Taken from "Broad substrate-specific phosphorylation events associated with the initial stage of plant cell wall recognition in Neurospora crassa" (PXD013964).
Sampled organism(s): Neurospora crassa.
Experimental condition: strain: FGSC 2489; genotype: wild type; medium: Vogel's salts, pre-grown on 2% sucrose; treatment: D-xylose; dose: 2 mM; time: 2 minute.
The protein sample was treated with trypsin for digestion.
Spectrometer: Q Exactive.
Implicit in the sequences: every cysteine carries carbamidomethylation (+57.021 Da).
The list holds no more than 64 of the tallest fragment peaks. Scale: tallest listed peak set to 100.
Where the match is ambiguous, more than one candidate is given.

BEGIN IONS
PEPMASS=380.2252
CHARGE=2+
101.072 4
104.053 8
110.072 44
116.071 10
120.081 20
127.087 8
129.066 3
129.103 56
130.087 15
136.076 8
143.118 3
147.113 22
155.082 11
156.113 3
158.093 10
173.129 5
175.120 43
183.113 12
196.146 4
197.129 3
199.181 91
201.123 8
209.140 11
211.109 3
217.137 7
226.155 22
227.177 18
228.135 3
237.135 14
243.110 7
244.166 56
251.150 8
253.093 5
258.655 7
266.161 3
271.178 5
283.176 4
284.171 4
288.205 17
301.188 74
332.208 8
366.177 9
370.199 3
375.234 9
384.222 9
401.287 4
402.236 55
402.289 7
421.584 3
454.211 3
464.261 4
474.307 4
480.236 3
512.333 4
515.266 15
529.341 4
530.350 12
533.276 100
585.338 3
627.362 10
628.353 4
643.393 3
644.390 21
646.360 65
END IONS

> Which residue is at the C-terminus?
That is lysine (K).

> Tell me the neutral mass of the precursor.
758.436 Da, obtained as 2 × (m/z − 1.00728).

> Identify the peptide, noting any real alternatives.
1) LLMTGPK [99%]

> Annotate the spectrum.
y1 147.113
y2 244.166
y3 301.188
y4 402.236
y5 533.276
y6 646.360
b2 227.177
y1-H2O 129.103
y1-NH3 130.087
y2-H2O 226.155
y3-H2O 283.176
y4-H2O 384.222
y5-H2O 515.266
y6-H2O 628.353
a2 199.181
internal-GP-CO 127.087
internal-GP 155.082
imm(M) 104.053

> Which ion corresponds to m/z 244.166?
Ion y2 is the peak at m/z 244.166: the last 2 residues (PK), charge 1+.